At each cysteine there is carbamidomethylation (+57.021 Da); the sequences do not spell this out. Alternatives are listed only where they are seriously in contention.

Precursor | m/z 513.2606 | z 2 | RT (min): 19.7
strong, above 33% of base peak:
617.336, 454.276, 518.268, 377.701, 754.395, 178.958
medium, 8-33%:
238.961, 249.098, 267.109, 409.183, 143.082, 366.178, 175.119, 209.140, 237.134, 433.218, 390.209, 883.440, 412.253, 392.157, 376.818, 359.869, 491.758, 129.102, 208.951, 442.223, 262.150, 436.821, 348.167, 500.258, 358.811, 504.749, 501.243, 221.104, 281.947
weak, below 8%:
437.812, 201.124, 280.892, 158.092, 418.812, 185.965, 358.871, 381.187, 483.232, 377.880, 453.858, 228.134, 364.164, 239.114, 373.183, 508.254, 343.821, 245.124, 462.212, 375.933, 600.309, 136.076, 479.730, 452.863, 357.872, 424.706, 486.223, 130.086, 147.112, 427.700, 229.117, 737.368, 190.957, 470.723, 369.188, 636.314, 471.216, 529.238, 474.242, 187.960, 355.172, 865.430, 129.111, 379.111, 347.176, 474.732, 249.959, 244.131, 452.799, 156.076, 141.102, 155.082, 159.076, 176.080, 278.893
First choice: (+43.01)-VEHVQQSR
Confidence: 0.90
Precursor mass error: +1.6 ppm | Share of listed intensity explained: 61% | Cleavages seen: 7 of 7 | Measured neutral mass: 1024.507 Da | Order taken from the database: none
Marked peaks:
  143.082 b1
  158.092 y1-NH3
  175.119 y1
  209.140 HV-CO internal
  228.134 VQ internal
  237.134 HV internal
  239.114 EH-CO internal
  244.131 a2
  245.124 y2-NH3
  249.098 EH-H2O internal
  262.150 y2
  267.109 EH internal
  348.167 EHV-H2O internal
  366.178 EHV internal
  369.188 y6-NH3²⁺
  373.183 y3-NH3
  377.701 y6²⁺
  381.187 a3
  390.209 y3
  409.183 b3
  433.218 y7-H2O²⁺
  442.223 y7²⁺
  500.258 y4-H2O
  501.243 y4-NH3
  504.749 p-NH3²⁺
  508.254 b4
  518.268 y4
  600.309 y5-NH3
  617.336 y5
  636.314 b5
  737.368 y6-NH3
  754.395 y6
  865.430 y7-H2O
  883.440 y7

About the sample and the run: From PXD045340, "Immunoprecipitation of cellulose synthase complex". The analysed material came from Arabidopsis thaliana. Sample details: material: seedlings; genotype: expressing LTi6b-GFP; treatment: control bait LTi6b-GFP; time: 10 days old; extract: GFP-Trap immunoprecipitation, on-bead trypsin digest. Digestion: trypsin. MS2 spectra: HCD, acquired on Q Exactive.